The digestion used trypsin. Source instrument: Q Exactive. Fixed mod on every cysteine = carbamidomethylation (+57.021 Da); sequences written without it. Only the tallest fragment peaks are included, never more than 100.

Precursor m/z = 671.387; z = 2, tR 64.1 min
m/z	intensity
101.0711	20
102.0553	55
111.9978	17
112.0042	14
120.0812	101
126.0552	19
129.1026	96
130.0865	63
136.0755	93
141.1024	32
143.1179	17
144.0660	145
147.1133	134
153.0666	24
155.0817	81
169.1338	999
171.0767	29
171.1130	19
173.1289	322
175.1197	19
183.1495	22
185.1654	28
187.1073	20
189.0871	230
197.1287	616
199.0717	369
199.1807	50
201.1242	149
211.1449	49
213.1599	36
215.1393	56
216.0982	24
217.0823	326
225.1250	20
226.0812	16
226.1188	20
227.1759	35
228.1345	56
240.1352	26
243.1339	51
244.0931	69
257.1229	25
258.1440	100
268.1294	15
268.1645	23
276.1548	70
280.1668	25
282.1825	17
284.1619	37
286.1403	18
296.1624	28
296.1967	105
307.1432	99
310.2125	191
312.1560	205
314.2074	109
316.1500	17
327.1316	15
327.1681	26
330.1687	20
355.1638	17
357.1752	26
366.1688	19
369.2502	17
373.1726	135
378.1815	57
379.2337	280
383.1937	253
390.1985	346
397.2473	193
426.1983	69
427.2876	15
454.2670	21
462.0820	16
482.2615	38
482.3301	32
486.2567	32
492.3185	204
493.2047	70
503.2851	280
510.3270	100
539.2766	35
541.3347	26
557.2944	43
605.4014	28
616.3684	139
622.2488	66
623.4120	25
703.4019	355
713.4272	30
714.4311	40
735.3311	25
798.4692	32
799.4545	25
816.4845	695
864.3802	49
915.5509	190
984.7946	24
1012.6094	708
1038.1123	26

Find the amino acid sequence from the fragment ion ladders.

The neutral mass is 1340.759 Da for the 2+ precursor at m/z 671.387.

Here is the y series, read from the C-terminus and starting from water plus a proton (19.018):
y1 147.1133: +128.0955 = K
y2 276.1548: +129.0415 = E
y3 390.1985: +114.0437 = N
y4 503.2851: +113.0866 = L/I
y5 616.3684: +113.0833 = L/I
y6 703.4019: +87.0335 = S
y7 816.4845: +113.0826 = L/I
y8 915.5509: +99.0664 = V
y9 1012.6094: +97.0585 = P
How far from the last y ion to MH+? 329.16 = an open gap

b series, N-terminal end first, starting from the mass of a proton (1.007):
b2 217.0823: +216.0750 = maybe D + T, or E + S; order not shown
b3 330.1687: +113.0864 = L/I

Reading, N- to C-terminus: {216.0750}LPVLSLLNEK (unresolved stretches are given as masses). L stands for leucine or isoleucine, which have the same mass.

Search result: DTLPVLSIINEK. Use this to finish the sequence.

Gap 216.0750 -> DT (216.075)
Calculated mass 1340.755 Da; observed 1340.759 Da.

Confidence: 0.99
Explained peaks: 169.1338: internal PV-CO, 1012.6094: y9, 816.4845: y7, 197.1287: internal PV, 199.0717: b2-H2O, 703.4019: y6, 390.1985: y3, 217.0823: b2, 503.2851: y4, 189.0871: a2, 312.1560: b3-H2O, 397.2473: internal PVLS, 310.2125: internal LPV, 915.5509: y8, 616.3684: y5, 373.1726: y3-NH3, 147.1133: y1, 314.2074: internal LSI, 296.1967: internal LSI-H2O, 510.3270: internal PVLSI, 258.1440: y2-H2O, 129.1026: y1-H2O, 276.1548: y2, 244.0931: internal NE, 130.0865: y1-NH3, 228.1345: internal IN, 215.1393: internal TL, 102.0553: Imm-E, 199.1807: internal II-CO, 211.1449: internal LP, 213.1599: internal VL, 227.1759: internal II, 798.4692: y7-H2O, 486.2567: y4-NH3, 185.1654: internal VL-CO, 357.1752: internal INE, 623.4120: internal PVLSII, 799.4545: y7-NH3, 216.0982: internal NE-CO, 183.1495: internal LP-CO, 330.1687: b3, 226.0812: internal NE-H2O
Likely interfering peptide: TVDAGIPGIDVIEIEDACK (3+), giving 201.1242: b2, 307.1432: y2, 316.1500: b3, 378.1815: y3, 557.2944: b6, 622.2488: y5, 735.3311: y6, 864.3802: y7